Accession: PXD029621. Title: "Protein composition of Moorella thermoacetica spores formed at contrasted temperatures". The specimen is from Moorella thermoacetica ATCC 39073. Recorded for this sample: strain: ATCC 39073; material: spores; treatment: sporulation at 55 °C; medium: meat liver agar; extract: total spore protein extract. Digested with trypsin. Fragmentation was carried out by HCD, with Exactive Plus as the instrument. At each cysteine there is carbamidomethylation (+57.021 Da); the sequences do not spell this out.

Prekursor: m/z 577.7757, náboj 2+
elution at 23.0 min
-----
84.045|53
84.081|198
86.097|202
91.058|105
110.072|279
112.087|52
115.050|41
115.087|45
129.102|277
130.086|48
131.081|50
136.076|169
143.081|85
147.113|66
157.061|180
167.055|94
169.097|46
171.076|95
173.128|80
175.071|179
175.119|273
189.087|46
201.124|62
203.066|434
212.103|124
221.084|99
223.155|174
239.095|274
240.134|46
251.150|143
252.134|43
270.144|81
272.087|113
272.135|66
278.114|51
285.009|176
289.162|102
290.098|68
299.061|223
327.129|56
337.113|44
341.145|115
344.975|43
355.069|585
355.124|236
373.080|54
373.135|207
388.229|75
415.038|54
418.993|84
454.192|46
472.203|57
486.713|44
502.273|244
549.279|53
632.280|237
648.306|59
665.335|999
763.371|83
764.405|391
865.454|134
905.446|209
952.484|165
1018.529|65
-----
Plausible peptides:
1. SDSTVYNVNR (prob. 99%)
Modifications: none
Formula: C47H75N15O19
Precursor mass error: +0.4 ppm
Explained intensity: 44%
Neutral mass: 1153.537 Da
Stretches of unproven order: S1-D2
Peak labels: 112.087 imm R-NH3, 136.076 imm Y, 171.076 int. ST-H2O, 173.128 int. TV-CO, 175.071 a2, 175.119 y1, 189.087 int. ST, 201.124 int. TV, 203.066 b2, 272.087 b3-H2O, 272.135 y2-NH3, 278.114 int. YN, 289.162 y2, 290.098 b3, 373.135 b4-H2O, 388.229 y3, 472.203 b5-H2O, 502.273 y4, 648.306 y5-NH3, 665.335 y5, 764.405 y6, 865.454 y7, 952.484 y8